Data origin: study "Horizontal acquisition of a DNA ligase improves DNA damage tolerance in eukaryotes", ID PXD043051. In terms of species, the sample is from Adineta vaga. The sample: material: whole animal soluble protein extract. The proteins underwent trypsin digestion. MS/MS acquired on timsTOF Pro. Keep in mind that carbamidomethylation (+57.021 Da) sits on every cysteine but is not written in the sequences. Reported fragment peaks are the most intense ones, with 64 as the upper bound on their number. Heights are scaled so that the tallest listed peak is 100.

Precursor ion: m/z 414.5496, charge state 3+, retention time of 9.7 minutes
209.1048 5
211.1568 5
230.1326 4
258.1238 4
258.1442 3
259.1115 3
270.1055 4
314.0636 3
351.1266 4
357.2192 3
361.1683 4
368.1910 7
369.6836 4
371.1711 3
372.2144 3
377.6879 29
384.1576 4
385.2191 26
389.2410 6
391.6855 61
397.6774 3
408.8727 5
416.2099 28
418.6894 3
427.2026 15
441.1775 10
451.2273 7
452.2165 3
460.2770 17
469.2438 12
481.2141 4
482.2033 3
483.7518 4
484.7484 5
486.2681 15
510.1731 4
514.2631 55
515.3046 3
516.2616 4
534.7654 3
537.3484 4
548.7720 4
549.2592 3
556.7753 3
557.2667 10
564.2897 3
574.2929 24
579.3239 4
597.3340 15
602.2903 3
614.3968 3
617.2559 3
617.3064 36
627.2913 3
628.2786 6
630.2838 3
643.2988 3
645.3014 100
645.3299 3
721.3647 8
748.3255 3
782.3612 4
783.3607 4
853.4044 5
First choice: RVEEMHALEK
Assignment confidence: confident, 99%
Lower-ranked matches: none
Modified residues: none; Elemental formula: C52H88N16O17S; Calculated monoisotopic mass: 1240.6234 Da; Precursor mass error: +2.9 ppm; Intensity explained: 64%; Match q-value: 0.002; Precursor neutral mass: 1240.627 Da
Peak assignments:
209.1048 5 int HA
211.1568 5 ?
230.1326 4 ?
258.1238 4 ?
258.1442 3 y2-H2O
259.1115 3 ?
270.1055 4 ?
314.0636 3 ?
351.1266 4 ?
357.2192 3 a3
361.1683 4 ?
368.1910 7 b3-NH3
369.6836 4 ?
371.1711 3 ?
372.2144 3 y3-NH3
377.6879 29 ?
384.1576 4 ?
385.2191 26 b3
389.2410 6 y3
391.6855 61 b6^2
397.6774 3 ?
408.8727 5 precursor-NH3^3
416.2099 28 ?
418.6894 3 b7-NH3^2
427.2026 15 b7^2
441.1775 10 ?
451.2273 7 int HALE
452.2165 3 ?
460.2770 17 y4
469.2438 12 ?
481.2141 4 ?
482.2033 3 ?
483.7518 4 b8^2
484.7484 5 ?
486.2681 15 a4
510.1731 4 ?
514.2631 55 b4
515.3046 3 ?
516.2616 4 ?
534.7654 3 ?
537.3484 4 ?
548.7720 4 ?
549.2592 3 ?
556.7753 3 ?
557.2667 10 ?
564.2897 3 ?
574.2929 24 ?
579.3239 4 y5-H2O
597.3340 15 y5
602.2903 3 ?
614.3968 3 ?
617.2559 3 ?
617.3064 36 a5
627.2913 3 b5-H2O
628.2786 6 b5-NH3
630.2838 3 ?
643.2988 3 ?
645.3014 100 b5
645.3299 3 ?
721.3647 8 ?
748.3255 3 ?
782.3612 4 b6
783.3607 4 ?
853.4044 5 b7